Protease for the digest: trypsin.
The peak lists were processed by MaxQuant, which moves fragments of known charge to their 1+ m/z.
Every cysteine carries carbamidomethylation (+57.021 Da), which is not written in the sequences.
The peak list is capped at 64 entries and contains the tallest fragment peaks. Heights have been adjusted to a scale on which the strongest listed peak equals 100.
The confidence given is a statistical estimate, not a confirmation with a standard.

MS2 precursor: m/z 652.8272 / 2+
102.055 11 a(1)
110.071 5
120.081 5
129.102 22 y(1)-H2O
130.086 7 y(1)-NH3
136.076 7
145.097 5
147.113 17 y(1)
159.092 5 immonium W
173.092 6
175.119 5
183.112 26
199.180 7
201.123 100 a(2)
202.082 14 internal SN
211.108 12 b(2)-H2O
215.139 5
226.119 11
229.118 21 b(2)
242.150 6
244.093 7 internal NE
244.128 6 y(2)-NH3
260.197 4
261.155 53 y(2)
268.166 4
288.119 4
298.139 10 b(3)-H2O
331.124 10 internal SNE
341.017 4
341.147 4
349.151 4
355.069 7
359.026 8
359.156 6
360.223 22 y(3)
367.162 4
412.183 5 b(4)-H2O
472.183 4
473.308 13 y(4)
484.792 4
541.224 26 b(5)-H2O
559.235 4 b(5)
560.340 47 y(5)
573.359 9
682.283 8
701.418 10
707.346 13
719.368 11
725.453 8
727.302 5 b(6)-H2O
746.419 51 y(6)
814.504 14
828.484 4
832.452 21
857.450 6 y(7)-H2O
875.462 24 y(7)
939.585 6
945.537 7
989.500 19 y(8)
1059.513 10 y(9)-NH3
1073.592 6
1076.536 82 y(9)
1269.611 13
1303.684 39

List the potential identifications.
EVSNEWSLVNK
Probability: 99%

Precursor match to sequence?
The m/z calculates to 652.8277, so the error is -0.8 ppm.

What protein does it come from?
Heat shock cognate protein 80 (LOC104233418, A0A1U7X602, Nicotiana sylvestris), residues 253 to 263; the same sequence is also encoded elsewhere (other genes: 13).

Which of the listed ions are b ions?
b2 and b5.